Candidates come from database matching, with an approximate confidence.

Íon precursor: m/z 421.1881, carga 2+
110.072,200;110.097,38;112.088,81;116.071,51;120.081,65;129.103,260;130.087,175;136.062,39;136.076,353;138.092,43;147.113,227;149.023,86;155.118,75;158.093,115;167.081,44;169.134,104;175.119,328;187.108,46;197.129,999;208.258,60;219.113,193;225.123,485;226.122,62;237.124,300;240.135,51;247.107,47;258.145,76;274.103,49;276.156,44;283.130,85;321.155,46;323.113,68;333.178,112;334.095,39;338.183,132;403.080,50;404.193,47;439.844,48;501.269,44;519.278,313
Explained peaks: 147.113 = y1+ +K, 276.156 = y2+ +E, 333.178 = y3+ +G, 519.278 = y5+ +VS, 129.103 = y1-H2O+, 130.087 = y1-NH3+, 258.145 = y2-H2O+, 501.269 = y5-H2O+, 225.123 = b2-H3PO4+, 274.103 = internal-SGE
Sequences that fit:
1. (ac)-S(ph)LVSGEK	95%
Mods: acetylation on the N-terminus and phosphorylation on S1
Calculated monoisotopic mass: 840.3630 Da
Error: -1.6 ppm
Bond coverage: 4 of 6
From protein: 40S ribosomal protein S18 (NCU00475, Q7RXX0)

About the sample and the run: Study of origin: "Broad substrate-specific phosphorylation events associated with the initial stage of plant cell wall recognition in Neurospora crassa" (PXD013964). organism=Neurospora crassa. The peptides result from digestion with trypsin. The instrument used was Q Exactive.